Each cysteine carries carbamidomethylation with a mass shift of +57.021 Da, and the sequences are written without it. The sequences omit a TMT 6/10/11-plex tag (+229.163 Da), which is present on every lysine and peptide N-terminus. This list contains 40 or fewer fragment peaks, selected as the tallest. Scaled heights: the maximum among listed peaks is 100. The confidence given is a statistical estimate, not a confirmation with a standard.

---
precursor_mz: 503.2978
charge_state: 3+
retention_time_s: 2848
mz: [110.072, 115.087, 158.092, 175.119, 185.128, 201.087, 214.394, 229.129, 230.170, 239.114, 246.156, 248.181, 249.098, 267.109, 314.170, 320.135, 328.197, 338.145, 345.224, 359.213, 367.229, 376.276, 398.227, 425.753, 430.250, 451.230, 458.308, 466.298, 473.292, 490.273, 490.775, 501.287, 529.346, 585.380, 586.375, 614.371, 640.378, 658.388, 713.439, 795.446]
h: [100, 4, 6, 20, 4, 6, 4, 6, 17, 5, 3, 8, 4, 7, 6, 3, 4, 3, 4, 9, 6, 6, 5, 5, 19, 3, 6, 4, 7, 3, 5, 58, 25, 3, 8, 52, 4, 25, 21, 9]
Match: EAALVHEALVAR [99%]
Modified residues: only the fixed ones
Monoisotopic mass: 1506.8721 Da
Precursor mass error: -0.4 ppm
Explained intensity: 92%
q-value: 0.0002
Fragment ions:
- y1, 175.119
- y2, 246.156
- y3, 345.224
- y4, 458.308
- y5, 529.346
- y6, 658.388
- y7, 795.446
- y7 2+, 398.227
- b1, 359.213
- b2, 430.250
- b3, 501.287
- b4, 614.371
- b5, 713.439
- b6 2+, 425.753
- b7 2+, 490.273
- y1-NH3, 158.092
- y2-NH3, 229.129
- y3-NH3, 328.197
- y6-H2O, 640.378
- a3, 473.292
- a4, 586.375
- int AL, 185.128
- int EA, 201.087
- int HE-CO, 239.114
- int HE-H2O, 249.098
- int HE, 267.109
- int EAL, 314.170
- int HEA-H2O, 320.135
- int HEA, 338.145
- int HEAL, 451.230
- imm(H), 110.072
- intact tag, 230.170

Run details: Proteolysis: trypsin.